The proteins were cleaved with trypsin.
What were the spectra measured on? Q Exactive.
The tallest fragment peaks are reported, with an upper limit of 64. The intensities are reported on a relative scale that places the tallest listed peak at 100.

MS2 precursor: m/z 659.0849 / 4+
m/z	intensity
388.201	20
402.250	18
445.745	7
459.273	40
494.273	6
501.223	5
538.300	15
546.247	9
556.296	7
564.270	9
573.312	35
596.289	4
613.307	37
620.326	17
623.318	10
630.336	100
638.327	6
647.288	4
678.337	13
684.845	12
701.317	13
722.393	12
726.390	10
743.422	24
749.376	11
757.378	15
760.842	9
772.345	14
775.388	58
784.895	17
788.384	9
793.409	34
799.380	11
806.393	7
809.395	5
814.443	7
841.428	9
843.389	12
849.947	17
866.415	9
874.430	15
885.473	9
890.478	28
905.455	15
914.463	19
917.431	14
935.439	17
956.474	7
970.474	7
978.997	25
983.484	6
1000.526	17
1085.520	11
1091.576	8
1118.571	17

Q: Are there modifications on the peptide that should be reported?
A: No modifications to list.

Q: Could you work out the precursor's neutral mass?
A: First m/z − 1.00728, then × 4: 2632.310 Da.

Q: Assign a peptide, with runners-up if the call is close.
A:
  TLGYELEEIAEQEKDAALGNGGLGR [0.99]

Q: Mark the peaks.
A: 402.250 y4, 459.273 y5, 573.312 y6, 630.336 y7, 743.422 y8, 814.443 y9, 885.473 y10, 1000.526 y11, 793.409 y16^2+, 849.947 y17^2+, 914.463 y18^2+, 978.997 y19^2+, 564.270 b5, 806.393 b7, 935.439 b8, 613.307 y7-NH3, 726.390 y8-NH3, 983.484 y11-NH3, 556.296 y12-NH3^2+, 620.326 y13-H2O^2+, 684.845 y14-NH3^2+, 749.376 y15-NH3^2+, 784.895 y16-NH3^2+, 841.428 y17-NH3^2+, 905.455 y18-H2O^2+, 970.474 y19-NH3^2+, 546.247 b5-H2O, 788.384 b7-H2O, 917.431 b8-H2O, 866.415 b15-NH3^2+, 501.223 internal-ELEE

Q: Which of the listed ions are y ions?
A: y4, y5, y6, y7, y8, y9, y10, y11, y16, y17, y18 and y19.